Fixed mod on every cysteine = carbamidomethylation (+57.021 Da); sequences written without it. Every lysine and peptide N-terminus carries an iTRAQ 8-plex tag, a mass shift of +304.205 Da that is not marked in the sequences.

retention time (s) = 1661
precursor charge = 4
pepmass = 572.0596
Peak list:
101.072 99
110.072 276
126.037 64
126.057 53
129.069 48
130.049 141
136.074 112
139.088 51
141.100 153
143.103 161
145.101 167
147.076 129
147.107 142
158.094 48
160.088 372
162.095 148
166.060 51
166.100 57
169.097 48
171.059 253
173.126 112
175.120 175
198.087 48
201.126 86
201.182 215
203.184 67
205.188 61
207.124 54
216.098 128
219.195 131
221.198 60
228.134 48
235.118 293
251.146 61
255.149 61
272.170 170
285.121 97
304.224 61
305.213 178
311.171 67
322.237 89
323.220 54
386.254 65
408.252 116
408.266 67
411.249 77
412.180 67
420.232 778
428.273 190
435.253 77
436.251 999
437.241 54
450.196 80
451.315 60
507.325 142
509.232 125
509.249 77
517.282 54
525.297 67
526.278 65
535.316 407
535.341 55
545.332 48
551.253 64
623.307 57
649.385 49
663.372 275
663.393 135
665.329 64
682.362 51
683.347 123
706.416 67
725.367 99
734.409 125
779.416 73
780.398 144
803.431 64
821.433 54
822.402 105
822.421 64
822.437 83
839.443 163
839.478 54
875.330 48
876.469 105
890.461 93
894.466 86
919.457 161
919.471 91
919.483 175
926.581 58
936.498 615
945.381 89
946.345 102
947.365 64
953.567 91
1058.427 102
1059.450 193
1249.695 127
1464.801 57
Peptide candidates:
- MVQASSQSLLPPAQDRPR, secure, 99%
Mods: only the fixed ones | Molecular formula: C90[13C]7H165N30[15N]O30S | Calculated mass: 2284.2265 Da | Precursor mass error: -7.5 ppm | Bonds covered: 12 of 17 | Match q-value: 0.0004 | Protein: Serine/arginine repetitive matrix protein 2 (Srrm2, Q8BTI8) | Location: 2386-2403 | Protein's organism: Mus musculus | Residues whose order the peaks leave open: S6-Q7, S8-L9, P12-D15
Marked peaks: 101.072 = imm. Q; 141.100 = PA-CO internal; 158.094 = y1-NH3; 169.097 = PA internal; 175.120 = y1; 198.087 = SQ-H2O internal; 216.098 = SQ internal; 228.134 = VQ internal; 255.149 = y2-NH3; 272.170 = y2; 305.213 = tag ion; 408.252 = a1; 411.249 = y3-NH3; 412.180 = PAQD internal; 420.232 = y7 2+; 428.273 = y3; 436.251 = b1; 507.325 = a2; 509.232 = PPAQD internal; 525.297 = y9 2+; 526.278 = y4-NH3; 535.316 = b2; 663.372 = b3; 665.329 = PPAQDR internal; 706.416 = a4; 725.367 = y6-NH3; 734.409 = b4; 803.431 = b5-H2O; 821.433 = y7-H2O; 822.421 = y7-NH3; 839.443 = y7; 890.461 = b6-H2O; 919.471 = y8-NH3; 936.498 = y8; 1249.695 = y11; 1464.801 = y13

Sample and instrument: The sample was taken from Mus musculus. The proteins had been digested by trypsin. Measurements were performed with TripleTOF 5600 as the instrument.